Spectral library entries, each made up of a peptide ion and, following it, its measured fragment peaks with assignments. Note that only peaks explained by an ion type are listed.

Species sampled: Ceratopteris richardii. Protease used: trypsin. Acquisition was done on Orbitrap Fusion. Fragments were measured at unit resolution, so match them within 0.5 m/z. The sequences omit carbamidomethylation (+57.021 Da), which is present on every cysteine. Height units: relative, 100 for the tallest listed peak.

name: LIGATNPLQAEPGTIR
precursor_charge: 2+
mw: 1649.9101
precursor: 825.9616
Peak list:
1081.54   100 <y10>
543.29   93 <y5>
1082.56   42 <y10 isotope>
743.32   39 <y7>
1108.50   35 <b11>
672.27   29 <y6>
1195.60   26 <y11>
871.41   22 <y8>
712.93   20 <y14^2+>
1090.56   19 <b11-H2O>
1109.55   18 <b11 isotope>
979.55   17 <b10>
553.25   16 <b6-NH3>
544.24   16 <y5 isotope>
1091.65   16 <b11-H2O isotope>
1296.60   16 <y12>
744.42   14 <y7 isotope>
908.43   12 <b9>
570.31   12 <b6>
673.27   12 <y6 isotope>
816.68   11 <precursor-H2O^2+>
525.27   10 <y5-H2O>
1196.60   10 <y11 isotope>
762.46   10 <b8-H2O>
872.40   9 <y8 isotope>
1424.72   8 <y14>
554.22   7 <b6-NH3 isotope>
1297.65   7 <y12 isotope>
909.42   7 <b9 isotope>
962.57   7 <b10-NH3>
1425.69   6 <y14 isotope>
552.35   6 <b6-H2O>
780.39   6 <b8>
891.52   5 <b9-NH3>
1476.77   5 <b15>
961.51   5 <b10-H2O>
890.52   4 <b9-H2O>
980.62   4 <b10 isotope>
1063.59   4 <y10-H2O>
963.52   4 <b10-NH3 isotope>
526.13   4 <y5-H2O isotope>
571.20   3 <b6 isotope>
Posterior probability: 99%

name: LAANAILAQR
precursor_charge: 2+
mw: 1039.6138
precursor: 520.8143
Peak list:
487.27   100 <y4>
600.36   84 <y5>
374.20   67 <y3>
856.44   50 <y8>
671.35   40 <y6>
554.29   37 <b6>
650.37   31 <b7-NH3>
785.44   30 <y7>
441.22   30 <b5>
428.78   29 <y8^2+>
537.24   27 <b6-NH3>
424.25   26 <b5-NH3>
303.15   25 <y2>
601.35   24 <y5 isotope>
857.42   24 <y8 isotope>
488.30   19 <y4 isotope>
667.39   19 <b7>
370.20   16 <b4>
185.09   16 <b2>
786.39   15 <y7 isotope>
672.50   12 <y6 isotope>
738.40   12 <b8>
375.21   10 <y3 isotope>
555.31   9 <b6 isotope>
470.20   8 <y4-NH3>
721.36   8 <b8-NH3>
353.22   8 <b4-NH3>
175.18   7 <y1>
425.23   6 <b5-NH3 isotope>
442.30   6 <b5 isotope>
536.29   5 <b6-H2O>
538.21   5 <b6-NH3 isotope>
Posterior probability: 99%